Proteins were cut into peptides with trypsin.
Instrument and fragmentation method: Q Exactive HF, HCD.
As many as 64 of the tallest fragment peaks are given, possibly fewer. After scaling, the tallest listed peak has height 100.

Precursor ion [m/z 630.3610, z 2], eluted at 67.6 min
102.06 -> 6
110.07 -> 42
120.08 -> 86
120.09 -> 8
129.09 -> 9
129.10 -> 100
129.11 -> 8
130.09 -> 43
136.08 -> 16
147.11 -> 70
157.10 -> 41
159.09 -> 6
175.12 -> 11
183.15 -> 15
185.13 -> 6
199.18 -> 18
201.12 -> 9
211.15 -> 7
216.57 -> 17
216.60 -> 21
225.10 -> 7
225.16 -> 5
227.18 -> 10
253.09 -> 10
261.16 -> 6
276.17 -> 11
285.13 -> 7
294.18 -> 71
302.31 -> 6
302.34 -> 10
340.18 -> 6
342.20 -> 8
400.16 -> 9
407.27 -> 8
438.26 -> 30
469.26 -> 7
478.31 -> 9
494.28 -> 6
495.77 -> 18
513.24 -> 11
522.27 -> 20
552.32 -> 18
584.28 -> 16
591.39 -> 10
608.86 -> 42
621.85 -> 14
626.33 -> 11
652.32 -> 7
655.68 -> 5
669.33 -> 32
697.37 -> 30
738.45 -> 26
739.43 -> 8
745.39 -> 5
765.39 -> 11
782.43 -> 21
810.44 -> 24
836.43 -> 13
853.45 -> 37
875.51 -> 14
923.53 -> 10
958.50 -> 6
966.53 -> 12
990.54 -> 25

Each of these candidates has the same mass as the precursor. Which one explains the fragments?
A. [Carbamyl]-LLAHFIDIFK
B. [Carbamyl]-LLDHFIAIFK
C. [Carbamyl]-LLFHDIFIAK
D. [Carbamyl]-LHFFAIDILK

Pick B, [Carbamyl]-LLDHFIAIFK. How many b and y ions does each candidate match? 9 for A, 17 for B, 9 for C and 3 for D.

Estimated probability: 0.90
Explained peaks: Imm-H at 110.07 | Imm-F at 120.08 | a1 at 129.10 | y1-NH3 at 130.09 | y1 at 147.11 | b1 at 157.10 | internal IA at 185.13 | internal DH-CO at 225.10 | internal DH at 253.09 | internal FI at 261.16 | y2-H2O at 276.17 | internal HF at 285.13 | y2 at 294.18 | internal DHF at 400.16 | y3 at 407.27 | y7^2 at 438.26 | y4 at 478.31 | y8^2 at 495.77 | internal LDHF at 513.24 | b4 at 522.27 | y9^2 at 552.32 | y5 at 591.39 | precursor-NH3^2 at 621.85 | b5 at 669.33 | y6 at 738.45 | b6 at 782.43 | b7 at 853.45 | y7 at 875.51 | b8 at 966.53 | y8 at 990.54